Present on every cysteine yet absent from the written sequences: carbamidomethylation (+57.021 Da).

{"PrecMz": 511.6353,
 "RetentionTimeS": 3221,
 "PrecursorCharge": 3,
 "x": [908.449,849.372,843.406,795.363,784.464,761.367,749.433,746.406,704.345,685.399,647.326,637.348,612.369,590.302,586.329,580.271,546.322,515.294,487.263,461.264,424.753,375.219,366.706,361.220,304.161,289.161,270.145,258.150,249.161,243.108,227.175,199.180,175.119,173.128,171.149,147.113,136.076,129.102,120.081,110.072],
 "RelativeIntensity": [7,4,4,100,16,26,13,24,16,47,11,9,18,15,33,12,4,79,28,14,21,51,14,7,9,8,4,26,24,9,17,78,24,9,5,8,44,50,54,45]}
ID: KLEAGIHVVVGTPGR
How sure: 99%
Also possible: none found
Modified residues: none | Formula: C68H117N21O19 | Theoretical neutral mass: 1531.8835 Da | Precursor mass error: +0.4 ppm | Explained intensity: 34% | Cleavages seen: 7 of 14 | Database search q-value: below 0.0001 | Species: Caenorhabditis elegans | Order taken from the database: K1-A4, G5-I6, G11-G14
Fragment matches: immonium H = 110.072, y1 = 175.119, b7-NH3^2 = 366.706, b7^2 = 375.219, b8^2 = 424.753, y9^2 = 461.264, y5 = 487.263, y11^2 = 546.322, y6 = 586.329, b6 = 612.369, y13-H2O^2 = 637.348, y7 = 685.399, b7 = 749.433, y8 = 784.464

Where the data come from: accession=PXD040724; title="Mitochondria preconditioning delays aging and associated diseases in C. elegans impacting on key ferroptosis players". Biological source: Caenorhabditis elegans. Proteolysis: trypsin. Source instrument: Q Exactive.